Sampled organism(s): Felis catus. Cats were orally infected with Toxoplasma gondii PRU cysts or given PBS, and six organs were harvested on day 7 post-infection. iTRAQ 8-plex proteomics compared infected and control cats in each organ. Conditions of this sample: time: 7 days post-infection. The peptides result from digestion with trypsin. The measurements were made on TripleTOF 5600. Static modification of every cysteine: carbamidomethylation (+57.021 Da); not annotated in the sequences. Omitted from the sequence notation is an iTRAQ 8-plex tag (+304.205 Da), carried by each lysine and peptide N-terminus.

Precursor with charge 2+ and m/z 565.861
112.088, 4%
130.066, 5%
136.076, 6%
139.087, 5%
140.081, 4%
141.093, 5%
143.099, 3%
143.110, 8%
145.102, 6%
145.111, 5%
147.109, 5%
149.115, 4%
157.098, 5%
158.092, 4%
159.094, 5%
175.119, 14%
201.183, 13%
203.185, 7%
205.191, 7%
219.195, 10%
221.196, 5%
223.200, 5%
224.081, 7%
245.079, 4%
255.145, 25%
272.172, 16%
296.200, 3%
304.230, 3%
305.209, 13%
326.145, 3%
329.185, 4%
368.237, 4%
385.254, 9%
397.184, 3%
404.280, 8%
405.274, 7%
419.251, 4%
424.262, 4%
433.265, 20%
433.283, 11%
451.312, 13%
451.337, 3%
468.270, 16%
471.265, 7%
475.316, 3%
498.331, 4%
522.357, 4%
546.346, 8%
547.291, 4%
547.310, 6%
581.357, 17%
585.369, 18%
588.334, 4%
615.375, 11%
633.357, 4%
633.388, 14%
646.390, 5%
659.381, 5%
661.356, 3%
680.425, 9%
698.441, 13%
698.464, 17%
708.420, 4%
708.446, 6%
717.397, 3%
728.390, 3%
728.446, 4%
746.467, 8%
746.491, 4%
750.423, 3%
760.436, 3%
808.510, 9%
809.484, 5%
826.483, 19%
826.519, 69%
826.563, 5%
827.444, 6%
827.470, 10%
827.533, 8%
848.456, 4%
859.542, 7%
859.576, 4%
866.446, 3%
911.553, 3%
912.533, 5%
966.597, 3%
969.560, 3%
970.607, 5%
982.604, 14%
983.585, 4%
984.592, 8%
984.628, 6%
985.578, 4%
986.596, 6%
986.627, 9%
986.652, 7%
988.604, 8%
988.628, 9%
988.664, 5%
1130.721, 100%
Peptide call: QLSLLPR [60%] / QLSILPR [40%]
Peak identities (top candidate): y1-NH3+ 158.092, y1+ 175.119, y2-NH3+ 255.145, y2+ 272.172, whole tag 305.209, y3+ 385.254, a1+ 405.274, b1+ 433.265, y4+ 498.331, b2+ 546.346, y5+ 585.369, b3-H2O+ 615.375, b3+ 633.388, y6+ 698.464, b4+ 746.467, b5+ 859.542, p+ 1130.721